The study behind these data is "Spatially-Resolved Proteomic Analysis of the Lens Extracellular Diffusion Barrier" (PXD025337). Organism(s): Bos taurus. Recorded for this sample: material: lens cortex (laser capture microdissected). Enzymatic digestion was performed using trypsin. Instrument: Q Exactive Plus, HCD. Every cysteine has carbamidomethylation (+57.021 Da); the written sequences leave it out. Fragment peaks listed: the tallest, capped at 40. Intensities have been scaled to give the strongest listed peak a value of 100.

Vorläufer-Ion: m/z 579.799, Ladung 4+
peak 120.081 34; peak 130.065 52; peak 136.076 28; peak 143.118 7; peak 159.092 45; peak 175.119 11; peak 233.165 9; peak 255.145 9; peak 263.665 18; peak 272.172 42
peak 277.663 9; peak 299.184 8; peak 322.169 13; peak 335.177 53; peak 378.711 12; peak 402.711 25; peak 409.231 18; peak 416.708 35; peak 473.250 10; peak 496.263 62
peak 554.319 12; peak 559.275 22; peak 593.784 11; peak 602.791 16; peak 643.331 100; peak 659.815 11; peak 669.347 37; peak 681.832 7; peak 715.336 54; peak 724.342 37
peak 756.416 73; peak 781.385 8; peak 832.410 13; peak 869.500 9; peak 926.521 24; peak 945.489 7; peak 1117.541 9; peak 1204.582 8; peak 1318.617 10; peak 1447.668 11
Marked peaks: y1 +R (175.119), y2 +P (272.172), y3 +H (409.231), y4 +S (496.263), y5 +F (643.331), y5^2+ (322.169), y6 +L (756.416), y6^2+ (378.711), y7 +I (869.500), y8 +G (926.521), b4 (554.319), b4^2+ (277.663), b5 +D (669.347), b5^2+ (335.177), b6 +Y (832.410), b6^2+ (416.708), b7 +L (945.489), b7^2+ (473.250), b9 +GD (1117.541), b9^2+ (559.275), b10 +S (1204.582), b10^2+ (602.791), b12 +WG (1447.668), b12^2+ (724.342), y2-NH3 (255.145), b10-H2O^2+ (593.784), b12-H2O^2+ (715.336), imm F (120.081), imm Y (136.076), imm W (159.092)
Top candidate: IRFHDYLGDSWGILFSHPR
Posterior probability: 0.99
Alternative assignments: none
Modified residues: none; Molecular formula: C109H154N30O27; Monoisotopic mass: 2315.1600 Da; Explained intensity: 84%; Cleavages seen: 14 of 18; From protein: Peroxiredoxin-6 (PRDX6, O77834); Species: Bos taurus; Measured neutral mass: 2315.167 Da; Order not shown by the fragments: I1-H4, G8-D9